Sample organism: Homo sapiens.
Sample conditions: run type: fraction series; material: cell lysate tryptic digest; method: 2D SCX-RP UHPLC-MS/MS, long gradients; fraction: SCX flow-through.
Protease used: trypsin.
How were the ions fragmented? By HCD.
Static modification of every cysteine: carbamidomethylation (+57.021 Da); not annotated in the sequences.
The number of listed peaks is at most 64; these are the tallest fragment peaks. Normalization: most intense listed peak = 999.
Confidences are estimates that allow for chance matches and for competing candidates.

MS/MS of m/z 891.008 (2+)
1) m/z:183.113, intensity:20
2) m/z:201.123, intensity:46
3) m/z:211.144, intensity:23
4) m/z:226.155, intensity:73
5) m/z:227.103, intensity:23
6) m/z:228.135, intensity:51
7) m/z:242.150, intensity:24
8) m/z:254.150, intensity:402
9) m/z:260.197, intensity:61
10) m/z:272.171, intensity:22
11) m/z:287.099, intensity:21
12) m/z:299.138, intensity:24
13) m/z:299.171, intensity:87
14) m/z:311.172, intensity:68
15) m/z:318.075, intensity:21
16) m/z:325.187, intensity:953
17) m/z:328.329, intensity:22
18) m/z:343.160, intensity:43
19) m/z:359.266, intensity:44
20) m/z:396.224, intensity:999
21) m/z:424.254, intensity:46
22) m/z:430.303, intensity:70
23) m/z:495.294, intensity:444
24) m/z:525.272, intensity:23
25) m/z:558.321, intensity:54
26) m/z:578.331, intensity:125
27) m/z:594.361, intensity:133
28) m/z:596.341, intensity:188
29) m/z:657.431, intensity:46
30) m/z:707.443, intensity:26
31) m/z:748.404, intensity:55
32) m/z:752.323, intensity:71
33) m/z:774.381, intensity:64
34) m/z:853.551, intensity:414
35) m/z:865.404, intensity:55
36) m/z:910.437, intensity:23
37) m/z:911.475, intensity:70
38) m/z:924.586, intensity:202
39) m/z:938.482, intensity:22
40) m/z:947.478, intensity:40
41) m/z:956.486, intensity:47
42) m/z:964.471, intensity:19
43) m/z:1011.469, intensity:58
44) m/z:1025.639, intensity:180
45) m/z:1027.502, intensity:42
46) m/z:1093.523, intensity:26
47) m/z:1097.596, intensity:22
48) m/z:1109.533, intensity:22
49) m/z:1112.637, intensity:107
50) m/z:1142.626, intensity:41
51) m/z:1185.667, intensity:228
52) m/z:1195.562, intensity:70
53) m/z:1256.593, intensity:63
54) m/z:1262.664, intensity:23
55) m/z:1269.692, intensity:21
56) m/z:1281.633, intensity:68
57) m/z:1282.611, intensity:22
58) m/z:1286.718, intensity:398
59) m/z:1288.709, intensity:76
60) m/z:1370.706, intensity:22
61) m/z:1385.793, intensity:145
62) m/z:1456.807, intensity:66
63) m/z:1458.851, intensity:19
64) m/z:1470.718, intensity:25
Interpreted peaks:
183.113,VT-H2O internal
201.123,VT internal
226.155,a2
228.135,NI internal
242.150,AAV internal
254.150,b2
260.197,y2
299.171,NIA internal
311.172,PVN internal
325.187,b3
359.266,y3
396.224,b4
424.254,PVNI internal
430.303,y4
495.294,b5
578.331,b6-H2O
594.361,PVNIAV internal
596.341,b6
657.431,y6
853.551,y8
910.437,b9-H2O
924.586,y9
1025.639,y10
1185.667,y11
1269.692,y12-NH3
1286.718,y12
1385.793,y13
Proposed sequence: [Carbamyl]-PLAAVTCTAPVNIAVIK (prob. 0.99)
Mods: carbamylation on the N-terminus
Theoretical neutral mass: 1779.9917 Da
Share of listed intensity explained: 78%
Organism: Homo sapiens
Measured neutral mass: 1780.001 Da
Residues the ladder does not order: P1-L2, P10-V11, N12-I13, I16-K17